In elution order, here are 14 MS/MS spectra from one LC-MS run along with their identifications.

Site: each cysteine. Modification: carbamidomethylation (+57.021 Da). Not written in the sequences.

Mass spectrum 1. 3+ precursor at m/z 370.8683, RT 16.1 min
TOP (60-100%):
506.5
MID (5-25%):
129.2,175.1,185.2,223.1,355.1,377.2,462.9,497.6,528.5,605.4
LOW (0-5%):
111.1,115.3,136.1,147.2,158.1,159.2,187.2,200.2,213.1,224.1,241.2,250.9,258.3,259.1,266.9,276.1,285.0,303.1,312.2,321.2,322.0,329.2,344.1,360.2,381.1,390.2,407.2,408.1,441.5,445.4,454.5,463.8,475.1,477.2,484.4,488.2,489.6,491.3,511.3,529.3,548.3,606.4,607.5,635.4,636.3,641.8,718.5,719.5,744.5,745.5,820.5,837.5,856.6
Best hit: VSYRVETTR
Estimated probability: 99%
PTMs: none
Precursor mass error: +0.1 ppm
Matched intensity: 54%
Order not fixed by the main ion series: Y3-E6
Peak assignments: {"Y immonium": 136.1, "y1-NH3": 158.1, "a2": 159.2, "y1": 175.1, "y3": 377.2, "y7²⁺": 462.9, "y8²⁺": 506.5, "y5 or b5": 605.4, "y6-NH3": 744.5}

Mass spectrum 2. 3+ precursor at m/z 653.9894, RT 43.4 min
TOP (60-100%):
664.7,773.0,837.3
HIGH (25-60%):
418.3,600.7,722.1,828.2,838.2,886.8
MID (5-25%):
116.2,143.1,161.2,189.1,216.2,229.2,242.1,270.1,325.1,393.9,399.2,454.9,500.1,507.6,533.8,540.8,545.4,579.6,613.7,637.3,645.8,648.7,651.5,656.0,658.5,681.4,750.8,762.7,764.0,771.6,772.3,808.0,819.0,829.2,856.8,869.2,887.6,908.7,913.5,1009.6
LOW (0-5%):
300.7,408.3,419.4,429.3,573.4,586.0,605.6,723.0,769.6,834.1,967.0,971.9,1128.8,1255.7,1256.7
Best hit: STVETDQWQVRPDGSVR
Estimated probability: 99%
PTMs: none
Precursor mass error: +0.9 ppm
Matched intensity: 46%
Order not fixed by the main ion series: S1-T2, E4-T5, Q9-V10, R11-D13, G14-R17
Peak assignments: {"a2": 161.2, "b2": 189.1, "b3-H2O": 270.1, "y7²⁺": 393.9, "b4-H2O": 399.2, "y4": 418.3, "y4 isotope": 419.4, "y9²⁺": 507.6, "y10²⁺": 600.7, "y11²⁺": 664.7, "y12²⁺": 722.1, "y13²⁺ or b13²⁺": 772.3, "y14²⁺": 837.3, "y15²⁺": 886.8}

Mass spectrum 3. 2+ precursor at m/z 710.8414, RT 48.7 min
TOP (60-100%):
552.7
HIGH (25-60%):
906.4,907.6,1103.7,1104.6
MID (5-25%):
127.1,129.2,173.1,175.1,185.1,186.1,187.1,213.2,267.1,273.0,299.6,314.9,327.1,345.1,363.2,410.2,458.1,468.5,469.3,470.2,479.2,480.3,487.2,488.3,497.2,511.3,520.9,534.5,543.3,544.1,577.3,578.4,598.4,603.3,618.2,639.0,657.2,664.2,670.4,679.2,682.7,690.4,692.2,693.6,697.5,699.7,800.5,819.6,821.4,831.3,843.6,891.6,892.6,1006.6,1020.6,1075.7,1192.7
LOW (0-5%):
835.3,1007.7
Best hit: DAMPDGGTVTISTR
Estimated probability: 99%
PTMs: none
Precursor mass error: +1.3 ppm
Matched intensity: 35%
Order not fixed by the main ion series: D1-A2, G6-V9, T10-I11, S12-T13
Peak assignments: {"y1": 175.1, "b2": 187.1, "y3-H2O": 345.1, "y3": 363.2, "y11²⁺": 552.7, "y5": 577.3, "y5 isotope": 578.4, "y12²⁺": 618.2, "y9": 891.6, "y9 isotope": 892.6, "y10": 1006.6, "y10 isotope": 1007.7, "y11": 1103.7}

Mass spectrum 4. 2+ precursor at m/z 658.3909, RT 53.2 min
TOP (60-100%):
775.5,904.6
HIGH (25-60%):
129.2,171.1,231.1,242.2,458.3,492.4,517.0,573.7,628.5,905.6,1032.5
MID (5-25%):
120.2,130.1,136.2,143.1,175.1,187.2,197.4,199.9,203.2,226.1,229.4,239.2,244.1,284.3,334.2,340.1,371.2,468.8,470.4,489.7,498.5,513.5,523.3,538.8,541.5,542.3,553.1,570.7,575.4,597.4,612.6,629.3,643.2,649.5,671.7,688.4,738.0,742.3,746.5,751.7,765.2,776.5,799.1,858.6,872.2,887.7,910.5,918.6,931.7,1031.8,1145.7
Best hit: AVLKEFGLPVSR
Estimated probability: 99%
PTMs: none
Precursor mass error: +1.0 ppm
Matched intensity: 51%
Order not fixed by the main ion series: A1-V2, G7-L8, P9-S11
Peak assignments: {"F immonium": 120.2, "a2": 143.1, "b2": 171.1, "y1": 175.1, "b3": 284.3, "y4": 458.3, "a5": 513.5, "y9²⁺": 517.0, "b5-H2O": 523.3, "b5": 541.5, "y10²⁺": 573.7, "y6": 628.5, "precursor-H2O²⁺": 649.5, "b6": 688.4, "y7": 775.5, "y7 isotope": 776.5, "b8": 858.6, "y8": 904.6, "y8 isotope": 905.6, "y9": 1032.5, "y10": 1145.7}

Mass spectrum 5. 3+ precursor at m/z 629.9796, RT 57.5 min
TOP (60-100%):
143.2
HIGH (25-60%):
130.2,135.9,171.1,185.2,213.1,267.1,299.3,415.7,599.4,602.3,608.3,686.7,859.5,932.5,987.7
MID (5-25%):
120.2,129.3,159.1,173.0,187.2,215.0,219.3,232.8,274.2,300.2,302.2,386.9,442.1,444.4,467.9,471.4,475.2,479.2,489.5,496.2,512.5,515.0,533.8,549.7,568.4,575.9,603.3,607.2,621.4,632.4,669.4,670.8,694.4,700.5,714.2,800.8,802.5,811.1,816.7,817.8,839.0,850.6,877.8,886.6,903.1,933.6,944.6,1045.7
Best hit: AVNTDGELTTWTPAHFK
Estimated probability: 99%
PTMs: none
Precursor mass error: +0.4 ppm
Matched intensity: 29%
Order not fixed by the main ion series: A1-V2, T4-T9, P13-K17
Peak assignments: {"F immonium": 120.2, "y1-NH3": 130.2, "a2": 143.2, "W immonium": 159.1, "b2": 171.1, "b3-H2O": 267.1, "y5": 599.4, "b7-H2O": 669.4, "y6": 700.5, "y14²⁺": 802.5, "y15²⁺": 859.5, "y7": 886.6, "y8": 987.7}

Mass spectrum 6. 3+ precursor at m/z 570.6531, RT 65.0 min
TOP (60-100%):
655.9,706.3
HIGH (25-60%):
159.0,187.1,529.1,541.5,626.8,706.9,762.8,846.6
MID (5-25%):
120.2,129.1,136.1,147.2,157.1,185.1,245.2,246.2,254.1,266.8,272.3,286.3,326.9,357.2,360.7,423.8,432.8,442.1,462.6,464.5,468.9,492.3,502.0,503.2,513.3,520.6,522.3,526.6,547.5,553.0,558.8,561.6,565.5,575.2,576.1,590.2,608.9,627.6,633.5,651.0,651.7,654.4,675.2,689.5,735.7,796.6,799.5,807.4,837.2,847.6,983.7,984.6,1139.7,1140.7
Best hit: DALTGIGVHGLTVTEVK
Estimated probability: 99%
PTMs: none
Precursor mass error: +0.9 ppm
Matched intensity: 47%
Order not fixed by the main ion series: D1-A2, G7-V8, G10-E15
Peak assignments: {"y1": 147.2, "a2": 159.0, "b2": 187.1, "y2": 246.2, "a3": 272.3, "y8²⁺ or b9-H2O²⁺": 423.8, "b9²⁺": 432.8, "y9²⁺": 492.3, "y11-H2O²⁺": 561.6, "b13-H2O²⁺": 608.9, "y12²⁺": 626.8, "y13²⁺": 655.9, "y14²⁺": 706.3, "y15²⁺": 762.8, "y8": 846.6, "y8 isotope": 847.6, "y9": 983.7, "y11": 1139.7, "y11 isotope": 1140.7}

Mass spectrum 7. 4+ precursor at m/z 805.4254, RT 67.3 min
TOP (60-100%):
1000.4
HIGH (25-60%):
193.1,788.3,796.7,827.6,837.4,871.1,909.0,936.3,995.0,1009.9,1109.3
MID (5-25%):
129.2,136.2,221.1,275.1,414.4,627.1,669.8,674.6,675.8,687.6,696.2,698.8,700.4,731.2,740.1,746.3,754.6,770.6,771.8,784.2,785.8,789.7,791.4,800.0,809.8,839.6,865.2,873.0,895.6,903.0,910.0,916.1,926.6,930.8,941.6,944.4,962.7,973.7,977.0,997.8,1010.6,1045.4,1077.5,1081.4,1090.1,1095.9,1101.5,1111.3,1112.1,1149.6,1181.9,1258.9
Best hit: GYGGCNTFTATAFPLREQHLAVGPLALTKK
Estimated probability: 99%
PTMs: only the fixed ones
Precursor mass error: +0.6 ppm
Matched intensity: 46%
Order not fixed by the main ion series: G1-Y2, G3-C5, T9-A10, P14-L20, P24-T28
Peak assignments: {"y1-H2O": 129.2, "Y immonium": 136.2, "a2": 193.1, "b2": 221.1, "y2": 275.1, "y8²⁺": 414.4, "y20³⁺": 731.2, "y7": 770.6, "y8": 827.6, "y23³⁺": 837.4, "y24³⁺": 871.1, "y25³⁺": 909.0, "y9": 926.6, "y17²⁺": 936.3, "y10": 997.8, "y28³⁺": 1000.4, "y18²⁺": 1009.9, "y19²⁺": 1045.4, "y20²⁺": 1095.9, "y22²⁺": 1181.9}

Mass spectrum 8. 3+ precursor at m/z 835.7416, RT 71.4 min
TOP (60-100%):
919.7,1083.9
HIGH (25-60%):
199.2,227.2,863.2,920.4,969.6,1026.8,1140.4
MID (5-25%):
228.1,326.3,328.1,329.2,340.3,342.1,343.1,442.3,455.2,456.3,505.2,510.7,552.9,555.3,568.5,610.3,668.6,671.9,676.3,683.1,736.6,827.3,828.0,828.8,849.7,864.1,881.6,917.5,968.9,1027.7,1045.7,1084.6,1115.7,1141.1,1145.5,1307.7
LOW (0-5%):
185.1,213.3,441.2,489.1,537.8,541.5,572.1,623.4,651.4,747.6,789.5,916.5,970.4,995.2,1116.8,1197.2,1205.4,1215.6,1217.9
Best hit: LLLNDVLACEGGDATRETCLER
Estimated probability: 99%
PTMs: only the fixed ones
Precursor mass error: +1.2 ppm
Matched intensity: 55%
Order not fixed by the main ion series: G12-D13, A14-R22
Peak assignments: {"a2": 199.2, "b2": 227.2, "b3": 340.3, "y9²⁺": 568.5, "b6-NH3": 651.4, "y12²⁺": 683.1, "y13²⁺": 747.6, "y6-H2O": 789.5, "y14²⁺": 827.3, "y15²⁺": 863.2, "y16²⁺": 919.7, "y17²⁺": 968.9, "y18²⁺": 1026.8, "y19²⁺": 1083.9, "y20²⁺": 1140.4, "y11": 1307.7}

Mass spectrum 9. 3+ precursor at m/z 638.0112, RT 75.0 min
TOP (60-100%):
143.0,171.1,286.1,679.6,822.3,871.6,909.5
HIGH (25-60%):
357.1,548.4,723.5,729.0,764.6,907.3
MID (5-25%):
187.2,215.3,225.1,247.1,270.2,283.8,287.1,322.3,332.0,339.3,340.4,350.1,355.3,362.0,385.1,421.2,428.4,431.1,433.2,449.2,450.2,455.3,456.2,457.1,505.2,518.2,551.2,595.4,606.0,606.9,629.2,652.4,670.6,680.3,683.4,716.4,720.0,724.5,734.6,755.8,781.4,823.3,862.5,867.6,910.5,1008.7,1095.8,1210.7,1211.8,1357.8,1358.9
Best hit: VAVDAVFDSVSVATTFRK
Estimated probability: 99%
PTMs: none
Precursor mass error: +0.8 ppm
Matched intensity: 63%
Order not fixed by the main ion series: S11-V12, T14-K18
Peak assignments: {"b2": 171.1, "b3": 270.2, "b4": 385.1, "a5": 428.4, "y8²⁺": 455.3, "y9²⁺": 505.2, "y10²⁺ or y15³⁺": 548.4, "b12²⁺": 595.4, "y11²⁺": 606.0, "y5": 652.4, "y12-H2O²⁺": 670.6, "y12²⁺": 679.6, "y13-H2O²⁺": 720.0, "y6": 723.5, "y6 isotope": 724.5, "y13²⁺": 729.0, "y14²⁺": 764.6, "y15²⁺": 822.3, "y16-H2O²⁺": 862.5, "y16²⁺": 871.6, "y17²⁺": 907.3, "y8": 909.5, "y8 isotope": 910.5, "y9": 1008.7, "y10": 1095.8, "y11": 1210.7, "y11 isotope": 1211.8, "y12": 1357.8, "y12 isotope": 1358.9}

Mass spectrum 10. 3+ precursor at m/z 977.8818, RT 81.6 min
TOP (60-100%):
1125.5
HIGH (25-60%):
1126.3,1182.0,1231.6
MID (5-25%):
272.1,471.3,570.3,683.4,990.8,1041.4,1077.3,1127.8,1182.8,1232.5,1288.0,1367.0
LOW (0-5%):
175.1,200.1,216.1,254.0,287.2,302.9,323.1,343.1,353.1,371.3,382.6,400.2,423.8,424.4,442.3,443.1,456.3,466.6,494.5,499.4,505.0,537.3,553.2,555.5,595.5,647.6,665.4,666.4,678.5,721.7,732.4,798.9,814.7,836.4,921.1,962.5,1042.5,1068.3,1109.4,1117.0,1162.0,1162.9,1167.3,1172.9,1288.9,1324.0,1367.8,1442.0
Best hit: AQSALVLPAPAGVEADRLVVIGLGSEKDR
Estimated probability: 90%
PTMs: none
Precursor mass error: +1.6 ppm
Matched intensity: 54%
Order not fixed by the main ion series: A1-Q2, P8-A9, P10-E14, A15-D16, R17-D28
Peak assignments: {"y1": 175.1, "b2": 200.1, "y2-H2O": 272.1, "b3": 287.2, "y3-H2O": 400.2, "b5": 471.3, "b6": 570.3, "b7-H2O": 665.4, "b7-NH3": 666.4, "b7": 683.4, "y15²⁺": 814.7, "y20²⁺": 1041.4, "y22²⁺": 1125.5, "y23²⁺": 1182.0, "y24²⁺": 1231.6, "y25²⁺": 1288.0, "y27²⁺": 1367.0, "y13": 1442.0}

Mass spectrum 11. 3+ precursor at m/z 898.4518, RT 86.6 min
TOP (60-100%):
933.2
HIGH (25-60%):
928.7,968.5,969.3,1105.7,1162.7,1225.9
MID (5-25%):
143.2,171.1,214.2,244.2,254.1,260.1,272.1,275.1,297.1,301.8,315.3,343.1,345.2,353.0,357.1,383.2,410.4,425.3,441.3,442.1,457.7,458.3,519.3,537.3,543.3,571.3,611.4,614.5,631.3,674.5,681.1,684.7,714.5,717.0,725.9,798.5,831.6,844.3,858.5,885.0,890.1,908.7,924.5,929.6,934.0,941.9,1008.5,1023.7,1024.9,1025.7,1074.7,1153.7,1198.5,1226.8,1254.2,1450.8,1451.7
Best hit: GITVNCIAPGFISSAMTDALNEKQR
Estimated probability: 90%
PTMs: only the fixed ones
Precursor mass error: +0.9 ppm
Matched intensity: 31%
Order not fixed by the main ion series: G1-I2, V4-C6, P9-G10, F11-I12, S13-M16, T17-D18, A19-L20, N21-R25
Peak assignments: {"a2": 143.2, "b2": 171.1, "a3": 244.2, "b3-H2O": 254.1, "b3": 272.1, "y4-NH3": 543.3, "y15³⁺": 571.3, "y5": 674.5, "y13-H2O²⁺": 717.0, "y13²⁺": 725.9, "y7": 858.5, "y17²⁺": 933.2, "y18²⁺": 968.5, "y19²⁺": 1024.9, "y9": 1074.7, "y13": 1450.8}

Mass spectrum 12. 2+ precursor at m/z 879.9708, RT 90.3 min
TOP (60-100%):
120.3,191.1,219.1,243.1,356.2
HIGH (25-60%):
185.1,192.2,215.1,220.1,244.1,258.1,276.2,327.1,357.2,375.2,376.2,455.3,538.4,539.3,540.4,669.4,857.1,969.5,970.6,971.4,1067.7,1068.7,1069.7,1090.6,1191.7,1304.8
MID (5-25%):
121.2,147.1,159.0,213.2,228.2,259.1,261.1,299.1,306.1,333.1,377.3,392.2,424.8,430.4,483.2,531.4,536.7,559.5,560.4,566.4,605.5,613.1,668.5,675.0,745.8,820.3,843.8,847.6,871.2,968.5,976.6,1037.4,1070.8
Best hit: IELVLTNEELDLAMR
Estimated probability: 99%
PTMs: none
Precursor mass error: +2.1 ppm
Matched intensity: 25%
Order not fixed by the main ion series: I1-E2, E8-A13, M14-R15
Peak assignments: {"a2": 215.1, "b2": 243.1, "y2": 306.1, "b3": 356.2, "b4": 455.3, "b6": 669.4, "precursor-H2O²⁺": 871.2, "y8": 976.6, "y9": 1090.6, "y10": 1191.7, "y11": 1304.8}

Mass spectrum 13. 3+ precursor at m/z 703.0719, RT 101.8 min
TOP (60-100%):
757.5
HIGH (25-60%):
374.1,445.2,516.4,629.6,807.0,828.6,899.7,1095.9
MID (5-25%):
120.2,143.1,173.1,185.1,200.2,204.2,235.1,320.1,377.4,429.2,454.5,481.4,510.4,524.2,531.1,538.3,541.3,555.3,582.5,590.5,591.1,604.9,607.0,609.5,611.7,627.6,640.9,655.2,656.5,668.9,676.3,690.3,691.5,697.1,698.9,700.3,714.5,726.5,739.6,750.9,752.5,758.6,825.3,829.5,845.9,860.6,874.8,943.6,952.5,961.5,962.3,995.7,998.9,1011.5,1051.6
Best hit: GIGTGAAVGLGIAGLAAGAIAAGAAR
Estimated probability: 90%
PTMs: none
Precursor mass error: +1.4 ppm
Matched intensity: 41%
Order not fixed by the main ion series: G1-G14, G23-R26
Peak assignments: {"a3": 200.2, "y4": 374.1, "y5": 445.2, "b7-H2O": 510.4, "y6": 516.4, "b15²⁺": 604.9, "b8-H2O": 609.5, "y15²⁺ or b8": 627.6, "y7": 629.6, "b17²⁺": 676.3, "y8": 700.3, "y9": 757.5, "y9 isotope": 758.6, "y10": 828.6, "y10 isotope": 829.5, "y11": 899.7, "b14": 1095.9}

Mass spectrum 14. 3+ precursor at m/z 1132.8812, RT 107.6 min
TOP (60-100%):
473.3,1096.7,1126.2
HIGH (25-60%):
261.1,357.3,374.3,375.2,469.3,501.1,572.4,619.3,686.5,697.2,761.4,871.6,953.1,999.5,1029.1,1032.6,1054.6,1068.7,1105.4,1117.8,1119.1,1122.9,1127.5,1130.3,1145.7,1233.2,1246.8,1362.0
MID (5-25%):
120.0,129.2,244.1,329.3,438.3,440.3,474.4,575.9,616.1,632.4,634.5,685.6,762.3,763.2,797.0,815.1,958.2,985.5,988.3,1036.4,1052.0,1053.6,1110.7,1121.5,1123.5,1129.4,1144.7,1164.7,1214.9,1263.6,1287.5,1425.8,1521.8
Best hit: AADQSVDHDNPLEEVFEDQILCADLVVLNK
Estimated probability: 90%
PTMs: only the fixed ones
Precursor mass error: +0.8 ppm
Matched intensity: 30%
Order not fixed by the main ion series: A1-H8, D9-P11, V15-I20, L21-C22, A23-L25, N29-K30
Peak assignments: {"F immonium": 120.0, "y1-H2O": 129.2, "y2-NH3": 244.1, "y2": 261.1, "y3-NH3": 357.3, "y3": 374.3, "y4": 473.3, "y4 isotope": 474.4, "y5": 572.4, "b11²⁺": 575.9, "b12²⁺": 632.4, "b14²⁺": 761.4, "y8": 871.6, "b10-NH3": 1036.4, "y10": 1144.7, "b12 or b22²⁺": 1263.6, "y22²⁺": 1287.5, "b14": 1521.8}

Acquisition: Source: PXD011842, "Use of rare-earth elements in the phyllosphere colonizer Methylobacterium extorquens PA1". This sample is of Methylorubrum extorquens PA1 origin. Conditions of this sample: strain: PA1; material: bacterial cells. Protein cleavage by trypsin. Measured on Orbitrap Fusion (HCD). Low-resolution MS/MS; allow 0.5 m/z on fragment masses.